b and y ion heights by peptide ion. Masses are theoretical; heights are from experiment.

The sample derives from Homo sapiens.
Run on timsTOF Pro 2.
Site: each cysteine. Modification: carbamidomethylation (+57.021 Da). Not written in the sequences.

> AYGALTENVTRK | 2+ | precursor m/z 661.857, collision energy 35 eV
235.108 94 b2
292.129 100 b3
303.214 93 y2
363.166 50 b4
404.262 53 y3
476.250 39 b5
503.330 49 y4
577.298 42 b6
617.373 35 y5
746.416 96 y6
847.463 72 y7
960.547 61 y8
1031.584 37 y9
1088.606 42 y10

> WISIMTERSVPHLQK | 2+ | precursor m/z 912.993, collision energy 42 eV
388.255 61 y3
622.367 100 y5
808.468 49 y7
1203.619 55 b10
1325.699 22 y11
1437.731 40 b12
1525.816 19 y13

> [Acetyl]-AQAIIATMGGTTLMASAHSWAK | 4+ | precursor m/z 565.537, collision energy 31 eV
314.664 77 y5²⁺
350.182 81 y6²⁺
393.698 47 y7²⁺
491.261 50 y4
628.320 71 y5
680.838 59 y13²⁺
699.357 78 y6
711.404 44 b7
786.389 100 y7
884.940 77 b18²⁺
899.466 35 b9
928.456 44 b19²⁺
988.467 6 y9

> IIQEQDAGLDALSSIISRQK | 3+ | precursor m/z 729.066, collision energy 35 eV
275.171 29 y2
355.234 41 b3
416.256 22 y7²⁺
459.772 34 y8²⁺
484.277 10 b4
516.314 28 y9²⁺
518.305 35 y4
551.833 37 y10²⁺
609.346 30 y11²⁺
631.389 18 y5
665.888 30 y12²⁺
694.399 12 y13²⁺
727.362 22 b6
729.917 100 y14²⁺
744.473 31 y6
787.431 44 y15²⁺
798.399 18 b7
831.505 19 y7
851.460 26 y16²⁺
915.981 25 y17²⁺
918.537 21 y8
980.011 50 y18²⁺
1031.621 14 y9
1036.553 26 y19²⁺
1102.658 3 y10
1217.685 18 y11
1458.828 12 y14

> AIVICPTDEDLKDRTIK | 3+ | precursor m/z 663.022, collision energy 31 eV
284.197 25 b3
361.245 8 y3
397.281 21 b4
437.279 9 y7²⁺
494.793 7 y8²⁺
517.346 11 y4
557.312 8 b5
559.314 14 y9²⁺
616.828 11 y10²⁺
632.373 6 y5
654.364 8 b6
667.352 7 y11²⁺
715.878 85 y12²⁺
760.468 6 y6
795.893 89 y13²⁺
852.435 100 y14²⁺
870.439 8 b8
873.552 17 y7
901.969 67 y15²⁺
958.512 11 y16²⁺
988.579 5 y8
1117.621 8 y9
1232.648 5 y10
1333.696 4 y11
1430.749 4 y12